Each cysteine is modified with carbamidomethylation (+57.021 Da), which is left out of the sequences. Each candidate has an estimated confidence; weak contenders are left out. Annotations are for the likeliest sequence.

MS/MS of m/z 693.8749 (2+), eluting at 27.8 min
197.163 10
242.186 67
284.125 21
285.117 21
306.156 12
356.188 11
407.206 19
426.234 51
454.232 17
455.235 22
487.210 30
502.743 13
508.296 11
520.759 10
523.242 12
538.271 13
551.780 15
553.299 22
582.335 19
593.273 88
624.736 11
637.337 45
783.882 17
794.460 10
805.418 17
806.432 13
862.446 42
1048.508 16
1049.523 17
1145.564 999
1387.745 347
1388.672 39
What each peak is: 1145.56 = y11, 593.27 = y5, 242.19 = b2, 637.34 = y12++, 862.45 = y8, 553.30 = internal-PGEGLV, 284.13 = internal-PGE, 582.34 = b6, 407.21 = y3, 805.42 = y7, 454.23 = internal-PGEGL, 1048.51 = y10, 306.16 = y2
Assignment: LKPGEGLVGETMR
P(correct): 0.99
Runners-up: none found
Modified residues: none
Calculated mass: 1385.7337 Da
Precursor error: +1.1 ppm
Bond coverage: 8 of 12
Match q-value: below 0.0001
Protein: phosphoenolpyruvate--protein phosphotransferase (ptsP, A0A0H3C823)
Position in protein: 77-89
Taxon: Caulobacter vibrioides

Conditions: Sample: Caulobacter vibrioides NA1000. Sample conditions: strain: NA1000; material: whole cells. Enzymatic digestion was performed using trypsin. Acquisition was done on timsTOF Pro.